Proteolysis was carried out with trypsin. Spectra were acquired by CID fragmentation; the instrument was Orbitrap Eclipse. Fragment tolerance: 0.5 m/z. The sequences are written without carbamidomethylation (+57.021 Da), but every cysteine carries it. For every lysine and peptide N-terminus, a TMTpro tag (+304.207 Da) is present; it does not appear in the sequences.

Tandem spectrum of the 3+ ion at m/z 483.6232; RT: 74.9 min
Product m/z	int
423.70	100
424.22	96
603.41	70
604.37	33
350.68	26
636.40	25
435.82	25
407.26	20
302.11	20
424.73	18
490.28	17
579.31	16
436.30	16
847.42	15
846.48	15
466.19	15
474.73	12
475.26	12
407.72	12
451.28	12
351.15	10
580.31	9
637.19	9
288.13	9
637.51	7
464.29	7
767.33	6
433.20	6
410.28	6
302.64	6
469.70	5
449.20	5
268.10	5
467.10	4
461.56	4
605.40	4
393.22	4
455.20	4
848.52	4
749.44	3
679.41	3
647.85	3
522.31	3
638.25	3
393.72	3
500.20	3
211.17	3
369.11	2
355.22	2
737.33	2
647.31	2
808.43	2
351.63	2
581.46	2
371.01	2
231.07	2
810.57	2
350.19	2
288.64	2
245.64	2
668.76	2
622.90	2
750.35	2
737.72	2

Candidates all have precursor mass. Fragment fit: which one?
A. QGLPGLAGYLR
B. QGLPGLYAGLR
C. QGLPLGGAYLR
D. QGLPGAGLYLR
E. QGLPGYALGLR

(C)
Matched b and y ion counts: 9 for A, 8 for B, 11 for C, 8 for D and 7 for E.

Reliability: almost certain
Peaks accounted for:
- 423.70: y8++
- 603.41: b3
- 604.37: b3 isotope
- 350.68: b4++
- 636.40: y6
- 435.82: b6++
- 407.26: b5++
- 490.28: b2
- 579.31: y5
- 846.48: y8
- 451.28: y3
- 288.13: y2
- 464.29: b7++
- 749.44: y7
- 522.31: y4
- 750.35: y7 isotope